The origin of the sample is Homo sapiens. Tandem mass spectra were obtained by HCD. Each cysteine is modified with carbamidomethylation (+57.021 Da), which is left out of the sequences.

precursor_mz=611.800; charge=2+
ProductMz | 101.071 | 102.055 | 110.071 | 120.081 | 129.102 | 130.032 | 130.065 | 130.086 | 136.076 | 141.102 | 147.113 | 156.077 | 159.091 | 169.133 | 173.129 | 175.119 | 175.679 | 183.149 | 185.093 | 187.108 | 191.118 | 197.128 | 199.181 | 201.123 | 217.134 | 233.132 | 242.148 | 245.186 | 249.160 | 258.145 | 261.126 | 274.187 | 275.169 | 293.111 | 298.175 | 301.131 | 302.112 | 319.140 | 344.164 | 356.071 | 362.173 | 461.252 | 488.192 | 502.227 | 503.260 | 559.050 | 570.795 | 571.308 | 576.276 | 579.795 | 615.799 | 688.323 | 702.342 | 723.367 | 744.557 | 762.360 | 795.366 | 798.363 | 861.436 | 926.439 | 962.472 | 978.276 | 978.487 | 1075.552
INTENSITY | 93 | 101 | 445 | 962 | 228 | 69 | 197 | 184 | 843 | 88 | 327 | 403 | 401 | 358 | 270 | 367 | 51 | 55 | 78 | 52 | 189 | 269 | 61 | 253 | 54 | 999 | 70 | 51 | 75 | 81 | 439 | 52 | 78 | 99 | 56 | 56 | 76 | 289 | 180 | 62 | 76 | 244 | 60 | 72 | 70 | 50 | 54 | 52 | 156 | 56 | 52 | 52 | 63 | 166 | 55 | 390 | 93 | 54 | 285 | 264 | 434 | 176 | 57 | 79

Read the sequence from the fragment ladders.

The precursor's neutral mass is 1221.585 Da, given m/z 611.800 and charge 2+.

With water plus a proton (19.018) as the starting point, the y ladder from the C-terminus reads:
y1 147.113: +128.095 = K
y2 275.169: +128.056 = Q
y4 576.276: +301.107 = a gap consistent with D + W
y6 861.436: +285.160 = a gap consistent with E + R, or V + W
y7 962.472: +101.036 = T
y8 1075.552: +113.080 = L/I
What is left from the last y ion to MH+: 147.04 = M(+15.99)

b series read N-terminus first; origin at a proton (1.007):
b2 261.126: +260.119 = a gap consistent with L/I + M(+15.99), or P + Y
b3 362.173: +101.047 = T
b4 461.252: +99.079 = V
b6 762.360: +301.108 = a gap consistent with D + W
End of the b ladder to MH+ - H2O: 442.22 = a gap of unknown composition

From b 461.252, y 576.276 and the neutral mass: 186.07 = W
From b 762.360, y 576.276 and the neutral mass: 115.04 = D
From b 762.360, y 275.169 and the neutral mass: 186.07 = W

Peptide matched to the spectrum: M(+15.99)LTVWDWQK, computed mass 1221.585 Da. Telling L from I takes more than these masses.

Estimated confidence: 0.99
Identified fragments: y1 (147.113), y2 (275.169), y4 (576.276), y6 (861.436), y7 (962.472), y8 (1075.552), b2 (261.126), b3 (362.173), b4 (461.252), b6 (762.360), y1-H2O (129.102), y1-NH3 (130.086), y2-NH3 (258.145), b2-CH4SO (197.128), b3-CH4SO (298.175), b3-H2O (344.164), a2 (233.132), int. WDW (488.192), int. TVWD (502.227), imm(Q) (101.071), imm(W) (159.091)